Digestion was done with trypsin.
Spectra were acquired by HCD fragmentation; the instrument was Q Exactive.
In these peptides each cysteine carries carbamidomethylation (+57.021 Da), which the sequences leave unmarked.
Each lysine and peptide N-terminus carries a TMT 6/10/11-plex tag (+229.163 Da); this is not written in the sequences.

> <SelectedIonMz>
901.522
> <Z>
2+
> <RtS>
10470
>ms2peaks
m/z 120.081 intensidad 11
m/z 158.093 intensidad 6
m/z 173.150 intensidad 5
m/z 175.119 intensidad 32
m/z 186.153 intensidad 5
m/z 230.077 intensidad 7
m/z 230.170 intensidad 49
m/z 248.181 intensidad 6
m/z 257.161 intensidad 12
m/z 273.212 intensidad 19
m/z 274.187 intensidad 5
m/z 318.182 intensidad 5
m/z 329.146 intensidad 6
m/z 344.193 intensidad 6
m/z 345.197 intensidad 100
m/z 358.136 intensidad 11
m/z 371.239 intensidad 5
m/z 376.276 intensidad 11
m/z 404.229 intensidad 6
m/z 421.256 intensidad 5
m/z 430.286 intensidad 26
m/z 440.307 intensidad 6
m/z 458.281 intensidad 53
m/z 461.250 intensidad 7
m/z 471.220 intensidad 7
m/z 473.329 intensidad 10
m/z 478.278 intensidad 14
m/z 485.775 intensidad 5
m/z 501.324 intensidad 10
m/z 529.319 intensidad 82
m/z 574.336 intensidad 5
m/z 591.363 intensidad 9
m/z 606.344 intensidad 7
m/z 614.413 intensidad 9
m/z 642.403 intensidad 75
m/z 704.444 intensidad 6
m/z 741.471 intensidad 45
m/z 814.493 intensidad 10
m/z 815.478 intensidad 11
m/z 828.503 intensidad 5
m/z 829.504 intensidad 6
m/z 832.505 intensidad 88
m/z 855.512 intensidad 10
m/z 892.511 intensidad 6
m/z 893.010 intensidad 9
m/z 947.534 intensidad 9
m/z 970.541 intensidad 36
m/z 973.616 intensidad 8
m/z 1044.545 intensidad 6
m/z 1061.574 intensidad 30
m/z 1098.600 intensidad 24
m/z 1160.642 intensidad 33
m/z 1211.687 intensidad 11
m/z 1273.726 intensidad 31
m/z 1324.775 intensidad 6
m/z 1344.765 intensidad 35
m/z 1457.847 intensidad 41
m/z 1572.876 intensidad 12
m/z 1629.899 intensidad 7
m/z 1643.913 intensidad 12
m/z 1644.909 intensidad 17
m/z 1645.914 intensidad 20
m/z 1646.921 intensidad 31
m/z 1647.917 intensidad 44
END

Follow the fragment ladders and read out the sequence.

A precursor at m/z 901.522 with charge 2+ means a neutral mass of 1801.029 Da.

Take water plus a proton (19.018) as the start and read the y series from the C-terminus:
y1 175.119: +156.101 = R
y2 274.187: +99.068 = V
y3 421.256: +147.069 = F
y4 478.278: +57.022 = G
y5 591.363: +113.085 = L/I
y6 704.444: +113.081 = L/I
y7 832.505: +128.061 = Q
y8 947.534: +115.029 = D
y9 1061.574: +114.040 = N
y10 1160.642: +99.068 = V
y11 1273.726: +113.084 = L/I
y12 1344.765: +71.039 = A
y13 1457.847: +113.082 = L/I
From the last y ion to the whole peptide (MH+): 344.19 = D with the terminal +229.16

b series | from N-terminus | start H+ (1.007):
b1 345.197: +344.190 = D with the terminal +229.16
b2 458.281: +113.084 = L/I
b3 529.319: +71.038 = A
b4 642.403: +113.084 = L/I
b5 741.471: +99.068 = V
b6 855.512: +114.041 = N
b7 970.541: +115.029 = D
b8 1098.600: +128.059 = Q
b9 1211.687: +113.087 = L/I
b10 1324.775: +113.088 = L/I

This spectrum was matched to DLALVNDQLLGFVR, which has a computed mass of 1801.030 Da. The steps do not tell L from I, so the letters chosen there are not shown by the ladders.

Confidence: high, 99%
Peaks accounted for:
175.12,y1
274.19,y2
421.26,y3
478.28,y4
591.36,y5
704.44,y6
832.51,y7
947.53,y8
1061.57,y9
1160.64,y10
1273.73,y11
1344.77,y12
1457.85,y13
345.20,b1
458.28,b2
529.32,b3
642.40,b4
741.47,b5
855.51,b6
970.54,b7
1098.60,b8
1211.69,b9
1324.78,b10
158.09,y1-NH3
257.16,y2-NH3
404.23,y3-NH3
461.25,y4-NH3
574.34,y5-NH3
815.48,y7-NH3
1044.55,y9-NH3
430.29,a2
501.32,a3
892.51,precursor-H2O^2
893.01,precursor-NH3^2
230.08,int(ND)
318.18,int(LGF)
329.15,int(VND)
358.14,int(NDQ)
471.22,int(NDQL)
120.08,imm F
230.17,tag ion